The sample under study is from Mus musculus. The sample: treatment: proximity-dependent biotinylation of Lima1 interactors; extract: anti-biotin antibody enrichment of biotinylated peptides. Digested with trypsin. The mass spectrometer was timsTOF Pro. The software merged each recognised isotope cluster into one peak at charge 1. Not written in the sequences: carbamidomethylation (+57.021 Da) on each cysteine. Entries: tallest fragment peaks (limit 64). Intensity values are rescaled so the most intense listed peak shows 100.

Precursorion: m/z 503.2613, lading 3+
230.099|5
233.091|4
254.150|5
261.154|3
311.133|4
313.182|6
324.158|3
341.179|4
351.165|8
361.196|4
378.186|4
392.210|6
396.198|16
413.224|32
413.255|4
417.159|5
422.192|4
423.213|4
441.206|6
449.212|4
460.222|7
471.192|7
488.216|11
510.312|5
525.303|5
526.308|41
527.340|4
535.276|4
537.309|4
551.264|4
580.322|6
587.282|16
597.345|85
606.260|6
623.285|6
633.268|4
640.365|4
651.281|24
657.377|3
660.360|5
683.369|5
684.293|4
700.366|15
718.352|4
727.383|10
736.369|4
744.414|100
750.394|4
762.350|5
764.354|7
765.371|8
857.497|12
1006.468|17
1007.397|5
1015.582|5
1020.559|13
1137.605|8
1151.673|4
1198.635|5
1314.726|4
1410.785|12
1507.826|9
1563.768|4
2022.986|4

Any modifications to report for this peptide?
Yes, as follows: oxidation on M1.

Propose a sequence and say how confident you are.
M[+15.9949]SGPVYIFAITHR
Chance of being right: 99%

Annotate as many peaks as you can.
254.150  int GPV
341.179  int SGPV
396.198  y3-NH3+
413.224  y3+
460.222  a5+
488.216  b5+
526.308  y4+
580.322  y5-NH3+
587.282  b6-CH4SO+
597.345  y5+
623.285  a6+
633.268  b6-H2O+
651.281  b6+
700.366  b7-CH4SO+
727.383  y6-NH3+
744.414  y6+
857.497  y7+
1020.559  y8+